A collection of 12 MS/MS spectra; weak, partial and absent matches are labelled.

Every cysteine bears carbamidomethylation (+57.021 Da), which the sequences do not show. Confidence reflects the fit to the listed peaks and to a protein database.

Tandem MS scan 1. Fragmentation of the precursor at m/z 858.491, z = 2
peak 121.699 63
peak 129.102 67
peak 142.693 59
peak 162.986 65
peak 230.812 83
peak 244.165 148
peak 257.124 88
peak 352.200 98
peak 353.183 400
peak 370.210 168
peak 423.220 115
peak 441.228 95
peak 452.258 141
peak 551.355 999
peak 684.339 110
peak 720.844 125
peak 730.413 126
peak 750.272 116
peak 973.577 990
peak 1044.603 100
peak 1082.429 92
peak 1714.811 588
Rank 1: QQLVSSVPPDIPPIPK isolated at M+1
Confidence: 90%
Calculated mass: 1713.9665 Da | Share of listed intensity explained: 64%
Ions assigned:
m/z 129.10: y1-H2O
m/z 244.17: y2
m/z 257.12: b2
m/z 352.20: b3-H2O
m/z 353.18: b3-NH3
m/z 370.21: b3
m/z 452.26: b4-NH3
m/z 551.36: y5
m/z 973.58: y9

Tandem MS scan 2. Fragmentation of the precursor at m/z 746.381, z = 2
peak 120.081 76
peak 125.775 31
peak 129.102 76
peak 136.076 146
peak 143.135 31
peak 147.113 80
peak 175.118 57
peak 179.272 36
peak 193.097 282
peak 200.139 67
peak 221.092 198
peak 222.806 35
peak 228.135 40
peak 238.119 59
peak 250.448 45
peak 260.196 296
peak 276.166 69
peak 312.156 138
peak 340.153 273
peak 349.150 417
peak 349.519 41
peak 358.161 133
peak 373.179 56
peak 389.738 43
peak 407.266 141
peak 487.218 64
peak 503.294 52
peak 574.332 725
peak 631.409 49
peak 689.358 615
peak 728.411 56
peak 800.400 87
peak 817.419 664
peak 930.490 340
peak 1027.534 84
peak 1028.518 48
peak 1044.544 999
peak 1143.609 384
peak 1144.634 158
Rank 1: GYQVNLQN[+0.9840]ALNTR
Confidence: 99%
Calculated mass: 1490.7478 Da | Share of listed intensity explained: 66%
Ions assigned:
m/z 136.08: imm(Y)
m/z 175.12: y1
m/z 193.10: a2
m/z 200.14: internal-QV-CO
m/z 221.09: b2
m/z 228.14: internal-QV
m/z 276.17: y2
m/z 349.15: b3
m/z 373.18: y3-NH3
m/z 503.29: y4
m/z 574.33: y5
m/z 689.36: y6
m/z 817.42: y7
m/z 1044.54: y9
m/z 1143.61: y10

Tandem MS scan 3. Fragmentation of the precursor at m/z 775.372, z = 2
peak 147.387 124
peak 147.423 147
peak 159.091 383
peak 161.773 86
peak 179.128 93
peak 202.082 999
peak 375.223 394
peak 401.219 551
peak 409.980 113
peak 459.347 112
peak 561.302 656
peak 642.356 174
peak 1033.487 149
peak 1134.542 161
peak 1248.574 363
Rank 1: SNVNTEFDFGYKK isolated at M+1
Confidence: 90%
Calculated mass: 1547.7256 Da | Share of listed intensity explained: 41%
Ions assigned:
m/z 202.08: b2
m/z 642.36: y5
m/z 1033.49: y8
m/z 1134.54: y9
m/z 1248.57: y10

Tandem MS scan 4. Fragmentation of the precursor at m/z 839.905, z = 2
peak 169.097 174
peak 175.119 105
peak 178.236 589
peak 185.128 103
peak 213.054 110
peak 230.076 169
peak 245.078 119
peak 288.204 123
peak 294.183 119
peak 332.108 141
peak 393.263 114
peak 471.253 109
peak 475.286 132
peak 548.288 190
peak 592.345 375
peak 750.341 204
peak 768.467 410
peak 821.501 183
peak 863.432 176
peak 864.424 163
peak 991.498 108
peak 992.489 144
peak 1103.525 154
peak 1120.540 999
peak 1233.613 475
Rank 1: EN[+0.9840]SLIEQISDMEIR isolated at M+1
Confidence: 90%
Calculated mass: 1676.7927 Da | Share of listed intensity explained: 49%
Ions assigned:
m/z 175.12: y1
m/z 245.08: b2
m/z 288.20: y2
m/z 332.11: b3
m/z 548.29: y4
m/z 750.34: y6
m/z 863.43: y7
m/z 991.50: y8
m/z 1103.53: y9-NH3
m/z 1120.54: y9
m/z 1233.61: y10

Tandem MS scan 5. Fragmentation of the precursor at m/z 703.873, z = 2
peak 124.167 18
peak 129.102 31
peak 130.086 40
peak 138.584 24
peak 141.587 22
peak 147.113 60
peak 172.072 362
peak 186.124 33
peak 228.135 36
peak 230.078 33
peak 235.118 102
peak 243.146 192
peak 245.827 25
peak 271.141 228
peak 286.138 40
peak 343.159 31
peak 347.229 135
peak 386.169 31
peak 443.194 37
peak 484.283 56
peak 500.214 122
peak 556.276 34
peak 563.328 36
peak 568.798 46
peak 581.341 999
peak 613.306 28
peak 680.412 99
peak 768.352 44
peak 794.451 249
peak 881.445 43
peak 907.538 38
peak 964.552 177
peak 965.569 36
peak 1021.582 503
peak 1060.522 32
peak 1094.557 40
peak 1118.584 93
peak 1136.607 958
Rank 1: [+43.0058]-GAVDGGLNVPHSIK
Confidence: 90%
Calculated mass: 1405.7314 Da | Share of listed intensity explained: 92%
Ions assigned:
m/z 129.10: y1-H2O
m/z 130.09: y1-NH3
m/z 147.11: y1
m/z 172.07: b2
m/z 228.14: internal-LN
m/z 230.08: internal-DGG
m/z 235.12: internal-PH
m/z 243.15: a3
m/z 271.14: b3
m/z 286.14: internal-AVD
m/z 343.16: internal-AVDG
m/z 347.23: y3
m/z 386.17: b4
m/z 443.19: b5
m/z 484.28: y4
m/z 500.21: b6
m/z 563.33: y5-H2O
m/z 581.34: y5
m/z 680.41: y6
m/z 794.45: y7
m/z 907.54: y8
m/z 964.55: y9
m/z 1021.58: y10
m/z 1060.52: b11
m/z 1118.58: y11-H2O
m/z 1136.61: y11

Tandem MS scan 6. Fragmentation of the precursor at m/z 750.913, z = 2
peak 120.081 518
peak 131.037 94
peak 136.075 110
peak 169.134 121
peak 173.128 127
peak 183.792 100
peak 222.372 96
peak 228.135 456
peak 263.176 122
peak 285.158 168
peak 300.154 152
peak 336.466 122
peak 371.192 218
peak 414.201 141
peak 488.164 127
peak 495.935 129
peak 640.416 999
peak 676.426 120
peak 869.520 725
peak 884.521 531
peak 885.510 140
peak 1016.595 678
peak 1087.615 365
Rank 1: [+43.0058]-ALGEAFTQPAILAR
Confidence: 35%
Other candidates: none of these (65%)
Ions assigned:
m/z 120.08: imm(F)
m/z 228.14: b2
m/z 285.16: b3
m/z 300.15: internal-LGE
m/z 371.19: internal-LGEA
m/z 414.20: b4
m/z 640.42: y6
m/z 869.52: y8
m/z 1016.60: y9
m/z 1087.62: y10

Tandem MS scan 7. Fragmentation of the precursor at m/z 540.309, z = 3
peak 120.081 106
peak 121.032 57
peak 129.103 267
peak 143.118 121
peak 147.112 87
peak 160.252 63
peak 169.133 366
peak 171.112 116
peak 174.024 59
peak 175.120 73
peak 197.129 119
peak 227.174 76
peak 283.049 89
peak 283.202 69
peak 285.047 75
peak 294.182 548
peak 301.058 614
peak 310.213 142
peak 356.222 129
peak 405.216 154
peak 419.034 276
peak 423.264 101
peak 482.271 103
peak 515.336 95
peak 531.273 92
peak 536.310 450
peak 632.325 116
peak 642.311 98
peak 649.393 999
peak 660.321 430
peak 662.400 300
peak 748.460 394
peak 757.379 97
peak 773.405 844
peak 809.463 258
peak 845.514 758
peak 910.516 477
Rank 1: LSSKDELPVLLEFK isolated at M+1
Confidence: 99%
Calculated mass: 1616.9025 Da | Share of listed intensity explained: 69%
Ions assigned:
m/z 120.08: imm(F)
m/z 129.10: y1-H2O
m/z 147.11: y1
m/z 169.13: internal-PV-CO
m/z 197.13: internal-PV
m/z 227.17: internal-LL
m/z 294.18: y2
m/z 310.21: internal-LPV
m/z 405.22: y3-H2O
m/z 423.26: y7++
m/z 531.27: b5
m/z 536.31: y4
m/z 632.33: a6
m/z 642.31: b6-H2O
m/z 649.39: y5
m/z 660.32: b6
m/z 748.46: y6
m/z 773.41: b7
m/z 809.46: parent++
m/z 845.51: y7

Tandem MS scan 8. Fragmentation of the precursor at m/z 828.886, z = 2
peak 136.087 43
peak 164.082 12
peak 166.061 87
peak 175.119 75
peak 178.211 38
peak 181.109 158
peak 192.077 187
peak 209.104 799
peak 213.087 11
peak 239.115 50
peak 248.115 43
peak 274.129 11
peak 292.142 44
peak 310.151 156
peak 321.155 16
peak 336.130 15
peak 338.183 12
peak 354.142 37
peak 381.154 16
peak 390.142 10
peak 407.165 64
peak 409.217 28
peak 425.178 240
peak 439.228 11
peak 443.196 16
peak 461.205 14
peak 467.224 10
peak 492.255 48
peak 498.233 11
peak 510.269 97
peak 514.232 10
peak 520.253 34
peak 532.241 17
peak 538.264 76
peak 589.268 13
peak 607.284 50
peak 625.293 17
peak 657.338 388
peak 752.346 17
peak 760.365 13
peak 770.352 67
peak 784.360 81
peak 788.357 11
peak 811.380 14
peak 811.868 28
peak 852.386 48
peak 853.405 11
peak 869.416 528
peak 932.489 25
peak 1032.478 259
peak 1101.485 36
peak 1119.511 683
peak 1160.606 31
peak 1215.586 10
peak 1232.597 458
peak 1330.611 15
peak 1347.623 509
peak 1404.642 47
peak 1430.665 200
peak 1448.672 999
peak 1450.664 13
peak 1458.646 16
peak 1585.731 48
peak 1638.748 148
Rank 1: AHTDISYPDFTAYR
Confidence: 99%
Calculated mass: 1655.7580 Da | Share of listed intensity explained: 87%
Ions assigned:
m/z 175.12: y1
m/z 181.11: a2
m/z 209.10: b2
m/z 213.09: internal-PD
m/z 239.12: internal-HT
m/z 292.14: b3-H2O
m/z 310.15: b3
m/z 321.16: y2-NH3
m/z 336.13: internal-HTD-H2O
m/z 338.18: y2
m/z 354.14: internal-HTD
m/z 407.17: b4-H2O
m/z 409.22: y3
m/z 425.18: b4
m/z 461.21: internal-PDFT
m/z 467.22: internal-HTDI
m/z 492.26: y4-H2O
m/z 510.27: y4
m/z 520.25: b5-H2O
m/z 532.24: internal-PDFTA
m/z 538.26: b5
m/z 607.28: b6-H2O
m/z 625.29: b6
m/z 657.34: y5
m/z 760.37: a7
m/z 770.35: b7-H2O
m/z 784.36: y13-H2O++
m/z 788.36: b7
m/z 852.39: y7-NH3
m/z 869.42: y7
m/z 1032.48: y8
m/z 1119.51: y9
m/z 1232.60: y10
m/z 1347.62: y11
m/z 1430.67: y12-H2O
m/z 1448.67: y12
m/z 1585.73: y13

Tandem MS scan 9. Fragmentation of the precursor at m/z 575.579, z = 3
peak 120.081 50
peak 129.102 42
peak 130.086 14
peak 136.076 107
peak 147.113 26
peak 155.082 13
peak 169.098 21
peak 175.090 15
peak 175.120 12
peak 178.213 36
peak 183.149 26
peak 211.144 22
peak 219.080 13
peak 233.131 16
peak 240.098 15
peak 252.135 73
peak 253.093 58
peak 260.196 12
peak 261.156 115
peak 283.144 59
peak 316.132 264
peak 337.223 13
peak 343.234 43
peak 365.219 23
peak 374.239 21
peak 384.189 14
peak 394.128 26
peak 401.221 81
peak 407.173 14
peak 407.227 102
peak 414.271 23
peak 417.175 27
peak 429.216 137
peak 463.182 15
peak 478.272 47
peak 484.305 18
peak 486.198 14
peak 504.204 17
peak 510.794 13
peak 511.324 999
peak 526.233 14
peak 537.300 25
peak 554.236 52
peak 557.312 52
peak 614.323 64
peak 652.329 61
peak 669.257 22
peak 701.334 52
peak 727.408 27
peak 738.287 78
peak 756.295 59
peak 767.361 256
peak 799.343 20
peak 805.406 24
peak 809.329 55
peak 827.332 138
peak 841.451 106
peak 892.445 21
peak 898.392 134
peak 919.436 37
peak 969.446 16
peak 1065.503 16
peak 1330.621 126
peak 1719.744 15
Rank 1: DHPGFN[+0.9840]SAMDDYINK
Confidence: 99%
Calculated mass: 1723.7148 Da | Share of listed intensity explained: 34%
Ions assigned:
m/z 120.08: imm(F)
m/z 129.10: y1-H2O
m/z 130.09: y1-NH3
m/z 136.08: imm(Y)
m/z 147.11: y1
m/z 253.09: b2
m/z 261.16: y2
m/z 374.24: y3
m/z 394.13: internal-DDY
m/z 407.17: b4
m/z 417.18: internal-PGFN[+0.9840]
m/z 537.30: y4
m/z 554.24: b5
m/z 652.33: y5
m/z 669.26: b6
m/z 738.29: b7-H2O
m/z 756.30: b7
m/z 767.36: y6
m/z 809.33: b8-H2O
m/z 827.33: b8
m/z 898.39: y7
m/z 969.45: y8

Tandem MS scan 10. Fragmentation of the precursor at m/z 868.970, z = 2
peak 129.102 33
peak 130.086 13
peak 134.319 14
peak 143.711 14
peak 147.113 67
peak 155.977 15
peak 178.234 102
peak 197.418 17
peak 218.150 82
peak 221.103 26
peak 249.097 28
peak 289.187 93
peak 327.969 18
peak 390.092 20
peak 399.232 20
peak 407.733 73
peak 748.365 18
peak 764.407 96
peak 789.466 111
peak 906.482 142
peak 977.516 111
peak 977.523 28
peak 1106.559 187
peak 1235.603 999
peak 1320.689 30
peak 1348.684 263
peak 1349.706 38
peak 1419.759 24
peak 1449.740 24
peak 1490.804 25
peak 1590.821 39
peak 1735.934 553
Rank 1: RLEHIDAAAEELVAAK isolated at M+1
Confidence: 99%
Calculated mass: 1734.9264 Da | Share of listed intensity explained: 81%
Ions assigned:
m/z 129.10: y1-H2O
m/z 130.09: y1-NH3
m/z 147.11: y1
m/z 218.15: y2
m/z 289.19: y3
m/z 399.23: b3
m/z 764.41: b6
m/z 906.48: b8
m/z 977.52: b9
m/z 1106.56: b10
m/z 1235.60: b11
m/z 1320.69: y13-NH3
m/z 1348.68: b12
m/z 1735.93: parent

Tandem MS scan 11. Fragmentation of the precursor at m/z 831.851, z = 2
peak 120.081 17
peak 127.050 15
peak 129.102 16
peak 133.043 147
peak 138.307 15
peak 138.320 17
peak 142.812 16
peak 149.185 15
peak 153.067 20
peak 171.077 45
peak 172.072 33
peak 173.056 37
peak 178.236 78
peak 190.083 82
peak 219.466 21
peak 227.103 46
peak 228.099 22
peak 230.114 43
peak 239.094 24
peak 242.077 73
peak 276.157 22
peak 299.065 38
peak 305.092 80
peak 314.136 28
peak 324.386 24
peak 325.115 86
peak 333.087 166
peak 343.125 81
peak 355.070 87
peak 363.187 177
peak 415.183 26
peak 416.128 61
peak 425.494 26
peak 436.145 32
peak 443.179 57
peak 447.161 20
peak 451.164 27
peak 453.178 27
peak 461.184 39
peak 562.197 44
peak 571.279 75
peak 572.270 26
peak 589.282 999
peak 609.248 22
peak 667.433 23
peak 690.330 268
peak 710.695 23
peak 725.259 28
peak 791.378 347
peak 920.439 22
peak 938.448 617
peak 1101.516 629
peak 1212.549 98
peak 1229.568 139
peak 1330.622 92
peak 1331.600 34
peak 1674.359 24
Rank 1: N[+0.9840]GCTQYFTTPESEK
Confidence: 98%
Calculated mass: 1661.6879 Da | Share of listed intensity explained: 79%
Ions assigned:
m/z 120.08: imm(F)
m/z 129.10: y1-H2O
m/z 133.04: imm(C(cam))
m/z 173.06: b2
m/z 227.10: internal-PE
m/z 230.11: internal-TQ
m/z 276.16: y2
m/z 305.09: a3
m/z 314.14: internal-PES
m/z 333.09: b3
m/z 363.19: y3
m/z 415.18: internal-TPES
m/z 416.13: b4-H2O
m/z 443.18: internal-PESE
m/z 562.20: b5
m/z 571.28: y5-H2O
m/z 589.28: y5
m/z 690.33: y6
m/z 725.26: b6
m/z 791.38: y7
m/z 920.44: y8-H2O
m/z 938.45: y8
m/z 1101.52: y9
m/z 1212.55: y10-NH3
m/z 1229.57: y10
m/z 1330.62: y11

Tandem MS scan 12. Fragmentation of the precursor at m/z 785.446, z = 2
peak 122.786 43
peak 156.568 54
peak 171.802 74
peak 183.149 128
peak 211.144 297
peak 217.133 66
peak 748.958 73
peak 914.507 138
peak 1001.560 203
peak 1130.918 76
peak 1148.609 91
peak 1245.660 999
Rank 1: LPLPFSPTELLWR isolated at M+1
Confidence: 90%
Calculated mass: 1567.8762 Da | Share of listed intensity explained: 74%
Ions assigned:
m/z 183.15: a2
m/z 211.14: b2
m/z 914.51: y7
m/z 1148.61: y9
m/z 1245.66: y10

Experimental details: Species in the dataset: Spodoptera frugiperda and Trichoplusia ni. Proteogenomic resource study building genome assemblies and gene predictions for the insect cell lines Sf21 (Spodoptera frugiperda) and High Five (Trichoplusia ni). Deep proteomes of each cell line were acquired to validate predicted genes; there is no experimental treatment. The digesting enzyme was trypsin. Multiply charged fragments may be listed at their singly charged m/z, since the data were charge-deconvoluted.